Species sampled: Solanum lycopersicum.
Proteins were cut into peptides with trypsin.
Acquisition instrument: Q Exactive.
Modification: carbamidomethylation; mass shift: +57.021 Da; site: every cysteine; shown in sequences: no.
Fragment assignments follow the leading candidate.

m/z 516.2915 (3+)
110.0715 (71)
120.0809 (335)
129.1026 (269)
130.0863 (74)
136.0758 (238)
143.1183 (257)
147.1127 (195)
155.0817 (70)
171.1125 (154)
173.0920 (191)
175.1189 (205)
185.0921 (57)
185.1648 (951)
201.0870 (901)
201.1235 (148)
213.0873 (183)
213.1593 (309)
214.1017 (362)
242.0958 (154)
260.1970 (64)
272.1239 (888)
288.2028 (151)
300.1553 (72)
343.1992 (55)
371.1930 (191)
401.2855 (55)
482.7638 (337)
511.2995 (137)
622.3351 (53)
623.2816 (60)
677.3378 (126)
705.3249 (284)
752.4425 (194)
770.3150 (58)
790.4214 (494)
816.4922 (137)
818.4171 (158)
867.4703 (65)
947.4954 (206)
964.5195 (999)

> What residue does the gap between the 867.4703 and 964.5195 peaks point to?
Observed 97.0492, residue mass 97.0528, matched to proline (P).

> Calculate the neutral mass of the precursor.
Neutral mass: 1545.853 Da; formula: (m/z − 1.00728) × 3.

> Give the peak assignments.
ion	m/z
imm. H	110.0715
y1-H2O	129.1026
y1-NH3	130.0863
y1	147.1127
a2	185.1648
b2	213.1593
y2	260.1970
int(AEA)	272.1239
int(VAE)	300.1553
int(VAEA)	371.1930
y8^2	482.7638
y4	511.2995
y5-NH3	622.3351
y6	752.4425
y7	867.4703
y8-NH3	947.4954
y8	964.5195

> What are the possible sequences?
IVAEAVPDLQNHIK
Chance of being right: 99%
Close rivals: -

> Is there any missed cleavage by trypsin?
Missed sites: 0.

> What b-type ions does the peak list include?
b2.

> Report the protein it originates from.
Aminopeptidase (LOC101250430, A0A3Q7HMJ3), residues 618 to 631.